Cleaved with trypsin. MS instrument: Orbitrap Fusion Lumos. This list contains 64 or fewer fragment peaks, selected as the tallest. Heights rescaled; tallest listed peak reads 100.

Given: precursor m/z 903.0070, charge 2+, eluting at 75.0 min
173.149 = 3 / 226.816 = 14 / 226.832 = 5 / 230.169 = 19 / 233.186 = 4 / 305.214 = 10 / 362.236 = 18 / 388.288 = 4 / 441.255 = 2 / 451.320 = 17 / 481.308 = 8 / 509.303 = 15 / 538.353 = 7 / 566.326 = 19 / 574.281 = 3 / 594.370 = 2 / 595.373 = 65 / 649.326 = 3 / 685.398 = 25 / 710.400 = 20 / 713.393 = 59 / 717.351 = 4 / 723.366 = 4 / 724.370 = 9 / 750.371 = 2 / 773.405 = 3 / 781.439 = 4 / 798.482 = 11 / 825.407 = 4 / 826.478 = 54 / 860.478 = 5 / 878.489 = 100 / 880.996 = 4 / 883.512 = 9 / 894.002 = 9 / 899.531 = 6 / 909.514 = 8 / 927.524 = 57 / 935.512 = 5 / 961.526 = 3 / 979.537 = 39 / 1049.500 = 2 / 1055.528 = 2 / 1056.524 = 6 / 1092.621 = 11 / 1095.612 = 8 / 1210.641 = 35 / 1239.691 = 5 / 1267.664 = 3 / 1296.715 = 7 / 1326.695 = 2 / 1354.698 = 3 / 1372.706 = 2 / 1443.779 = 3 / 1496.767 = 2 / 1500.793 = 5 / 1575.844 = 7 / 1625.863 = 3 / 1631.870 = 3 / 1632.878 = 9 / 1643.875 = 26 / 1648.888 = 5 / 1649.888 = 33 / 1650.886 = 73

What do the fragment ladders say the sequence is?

Precursor record: m/z 903.0070 | charge 2+ | neutral mass 1803.999 Da.

Start at 19.018 (water plus a proton) and follow the y series from the C-terminus:
y1 451.320: +432.302 = K(+304.21)
y2 538.353: +87.033 = S
y3 595.373: +57.020 = G
y4 710.400: +115.027 = D
y5 781.439: +71.039 = A
y6 878.489: +97.050 = P
y7 979.537: +101.048 = T
y8 1092.621: +113.084 = L/I
y9 1239.691: +147.070 = F
y10 1296.715: +57.024 = G
y11 1443.779: +147.064 = F
Gap from the last y ion to MH+: 361.23 = G with the terminal +304.21

We read the b series from the N-terminus, starting from a proton (1.007):
b1 362.236: +361.229 = G with the terminal +304.21
b2 509.303: +147.067 = F
b3 566.326: +57.023 = G
b4 713.393: +147.067 = F
b5 826.478: +113.085 = L/I
b6 927.524: +101.046 = T
b8 1095.612: +168.088 = a gap that may be A + P (this step gives no order)
b9 1210.641: +115.029 = D
b10 1267.664: +57.023 = G
b11 1354.698: +87.034 = S
From the last b ion up to MH+ less water: 432.30 = K(+304.21)

The peptide matched here is [TMTpro]-GFGFITPADGSK[TMTpro]; its mass is calculated as 1804.002 Da. The mass differences alone cannot distinguish L from I.

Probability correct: 99%
Fragment annotation:
451.320  y1 +K[TMTpro]
538.353  y2 +S
595.373  y3 +G
710.400  y4 +D
781.439  y5 +A
878.489  y6 +P
979.537  y7 +T
1092.621  y8 +I
1239.691  y9 +F
1296.715  y10 +G
1443.779  y11 +F
362.236  b1 +[TMTpro]-G
509.303  b2 +F
566.326  b3 +G
713.393  b4 +F
826.478  b5 +I
927.524  b6 +T
1095.612  b8 +PA
1210.641  b9 +D
1267.664  b10 +G
1354.698  b11 +S
860.478  y6-18
961.526  y7-18
909.514  b6-18
481.308  a2
685.398  a4
798.482  a5
899.531  a6
1326.695  a11
894.002  prec-18^2+
305.214  whole tag